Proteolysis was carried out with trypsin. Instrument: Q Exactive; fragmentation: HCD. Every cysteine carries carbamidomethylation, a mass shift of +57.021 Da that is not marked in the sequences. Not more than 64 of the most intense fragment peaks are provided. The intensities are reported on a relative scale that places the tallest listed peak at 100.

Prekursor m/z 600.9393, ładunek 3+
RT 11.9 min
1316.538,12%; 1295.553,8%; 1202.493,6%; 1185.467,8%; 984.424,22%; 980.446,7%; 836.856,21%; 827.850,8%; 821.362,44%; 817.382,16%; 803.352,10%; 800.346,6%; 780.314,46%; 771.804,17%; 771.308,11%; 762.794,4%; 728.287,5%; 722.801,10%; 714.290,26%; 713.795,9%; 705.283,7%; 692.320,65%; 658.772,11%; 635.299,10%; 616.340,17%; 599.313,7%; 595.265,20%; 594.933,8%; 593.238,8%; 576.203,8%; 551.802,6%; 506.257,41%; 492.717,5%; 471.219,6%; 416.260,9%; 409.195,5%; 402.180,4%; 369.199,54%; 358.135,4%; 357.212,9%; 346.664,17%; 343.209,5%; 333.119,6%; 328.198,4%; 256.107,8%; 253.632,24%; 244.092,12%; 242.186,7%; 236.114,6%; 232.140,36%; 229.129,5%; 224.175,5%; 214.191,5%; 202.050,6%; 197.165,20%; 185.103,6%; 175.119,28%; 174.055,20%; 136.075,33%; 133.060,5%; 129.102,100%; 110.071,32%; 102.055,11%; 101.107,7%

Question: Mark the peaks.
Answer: [(175.12, "y1"), (232.14, "y2"), (369.20, "y3"), (185.10, "y3^2"), (506.26, "y4"), (253.63, "y4^2"), (635.30, "y5"), (692.32, "y6"), (346.66, "y6^2"), (821.36, "y7"), (984.42, "y8"), (492.72, "y8^2"), (1202.49, "y9"), (1316.54, "y10"), (658.77, "y10^2"), (722.80, "y11^2"), (780.31, "y12^2"), (836.86, "y13^2"), (242.19, "b2"), (357.21, "b3"), (599.31, "b5"), (817.38, "b6"), (409.20, "b6^2"), (980.45, "b7"), (1295.55, "b10"), (803.35, "y7-H2O"), (402.18, "y7-H2O^2"), (1185.47, "y9-NH3"), (593.24, "y9-NH3^2"), (713.80, "y11-H2O^2"), (714.29, "y11-NH3^2"), (771.31, "y12-H2O^2"), (771.80, "y12-NH3^2"), (827.85, "y13-H2O^2"), (224.18, "b2-H2O"), (101.11, "a1"), (214.19, "a2"), (594.93, "p-H2O^3"), (595.27, "p-NH3^3"), (244.09, "DQ internal"), (333.12, "NW[Dioxidation] internal"), (358.14, "DQN internal"), (471.22, "IDQN internal"), (576.20, "DQNW[Dioxidation] internal"), (102.06, "imm E"), (110.07, "imm H"), (136.08, "imm Y")]

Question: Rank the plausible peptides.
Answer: KIDQNW[Dioxidation]YEGEHHGR
Probability: 90%